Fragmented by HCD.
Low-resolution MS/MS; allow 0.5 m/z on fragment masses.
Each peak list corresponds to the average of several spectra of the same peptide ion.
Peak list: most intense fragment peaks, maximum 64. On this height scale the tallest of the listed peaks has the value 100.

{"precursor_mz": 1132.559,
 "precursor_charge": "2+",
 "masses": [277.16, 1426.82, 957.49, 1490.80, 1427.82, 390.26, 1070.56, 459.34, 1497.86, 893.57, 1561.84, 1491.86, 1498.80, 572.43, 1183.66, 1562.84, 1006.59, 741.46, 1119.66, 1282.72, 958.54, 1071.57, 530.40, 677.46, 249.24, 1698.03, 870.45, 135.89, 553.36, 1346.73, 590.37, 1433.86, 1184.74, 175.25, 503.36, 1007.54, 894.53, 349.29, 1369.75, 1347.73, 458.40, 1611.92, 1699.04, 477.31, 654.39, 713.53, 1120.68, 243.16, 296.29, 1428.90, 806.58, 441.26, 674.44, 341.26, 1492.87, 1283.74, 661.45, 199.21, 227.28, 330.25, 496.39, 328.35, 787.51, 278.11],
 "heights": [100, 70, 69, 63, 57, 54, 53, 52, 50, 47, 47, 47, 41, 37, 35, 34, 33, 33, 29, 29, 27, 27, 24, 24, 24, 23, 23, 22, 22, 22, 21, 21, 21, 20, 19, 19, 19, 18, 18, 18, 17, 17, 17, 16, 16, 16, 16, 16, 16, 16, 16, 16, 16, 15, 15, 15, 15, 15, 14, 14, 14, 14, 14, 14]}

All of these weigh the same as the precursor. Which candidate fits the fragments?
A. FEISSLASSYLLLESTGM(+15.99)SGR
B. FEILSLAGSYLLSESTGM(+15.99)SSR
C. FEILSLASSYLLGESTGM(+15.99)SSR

B
Ion types: b and y; matched: 7 for A, 18 for B and 13 for C.

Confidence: 0.99
Identified fragments:
175.25 → y1 +R
349.29 → y3 +SS
496.39 → y4 +M(+15.99)
553.36 → y5 +G
654.39 → y6 +T
741.46 → y7 +S
870.45 → y8 +E
957.49 → y9 +S
1070.56 → y10 +L
1183.66 → y11 +L
1346.73 → y12 +Y
1433.86 → y13 +S
1490.80 → y14 +G
1561.84 → y15 +A
277.16 → b2 +FE
390.26 → b3 +I
503.36 → b4 +L
590.37 → b5 +S
572.43 → b5-H2O
249.24 → a2
958.54 → y9 isotope
1071.57 → y10 isotope
1184.74 → y11 isotope
1347.73 → y12 isotope
1491.86 → y14 isotope
1562.84 → y15 isotope